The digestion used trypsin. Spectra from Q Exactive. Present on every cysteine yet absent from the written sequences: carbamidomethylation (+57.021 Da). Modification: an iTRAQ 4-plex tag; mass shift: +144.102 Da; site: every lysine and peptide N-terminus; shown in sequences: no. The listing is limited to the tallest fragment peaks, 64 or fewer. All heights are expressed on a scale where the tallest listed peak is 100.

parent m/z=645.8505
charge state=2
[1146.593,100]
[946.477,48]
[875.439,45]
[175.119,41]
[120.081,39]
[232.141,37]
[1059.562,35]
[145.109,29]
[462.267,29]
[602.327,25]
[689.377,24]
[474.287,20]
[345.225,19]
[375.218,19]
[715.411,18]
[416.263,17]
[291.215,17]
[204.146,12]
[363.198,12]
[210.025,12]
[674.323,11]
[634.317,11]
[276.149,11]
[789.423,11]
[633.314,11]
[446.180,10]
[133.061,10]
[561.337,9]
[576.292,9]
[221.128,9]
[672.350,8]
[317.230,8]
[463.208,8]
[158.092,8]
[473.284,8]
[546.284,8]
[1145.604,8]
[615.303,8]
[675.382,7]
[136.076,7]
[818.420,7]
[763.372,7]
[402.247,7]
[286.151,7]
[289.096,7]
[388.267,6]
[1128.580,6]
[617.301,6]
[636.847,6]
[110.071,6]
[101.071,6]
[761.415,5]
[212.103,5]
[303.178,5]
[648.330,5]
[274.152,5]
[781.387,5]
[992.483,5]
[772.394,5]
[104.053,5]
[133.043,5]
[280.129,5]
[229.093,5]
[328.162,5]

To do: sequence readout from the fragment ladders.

The 2+ precursor ion, m/z 645.8505, has neutral mass 1289.686 Da.

The y ladder begins at 19.018 (water plus a proton) and is read from the C-terminus:
y1 175.119: +156.101 = R
y2 303.178: +128.059 = Q
y3 463.208: +160.030 = C(+57.02)
y4 576.292: +113.084 = L/I
y5 689.377: +113.085 = L/I
y6 818.420: +129.043 = E
y7 875.439: +57.019 = G
y8 946.477: +71.038 = A
y9 1059.562: +113.085 = L/I
What is left from the last y ion to MH+: 231.13 = S with the terminal +144.10

b series, read from the N-terminus, starting from a proton (1.007):
b1 232.141: +231.134 = S with the terminal +144.10
b2 345.225: +113.084 = L/I
b3 416.263: +71.038 = A
b4 473.284: +57.021 = G
b5 602.327: +129.043 = E
b6 715.411: +113.084 = L/I

matched_peptide = SLAGELLCQR; calculated_mass = 1289.688 Da. The masses do not tell L from I, so that choice is not read from the ladders.

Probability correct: 0.99
What each peak is: 946.48 = y8; 875.44 = y7; 175.12 = y1; 232.14 = b1; 1059.56 = y9; 145.11 = whole tag; 602.33 = b5; 689.38 = y5; 345.23 = b2; 715.41 = b6; 416.26 = b3; 204.15 = a1; 446.18 = y3-NH3; 576.29 = y4; 672.35 = y5-NH3; 317.23 = a2; 463.21 = y3; 158.09 = y1-NH3; 473.28 = b4; 818.42 = y6; 286.15 = y2-NH3; 289.10 = int. CQ; 388.27 = a3; 636.85 = parent-H2O²⁺; 101.07 = imm(Q); 303.18 = y2; 133.04 = imm(C(cam))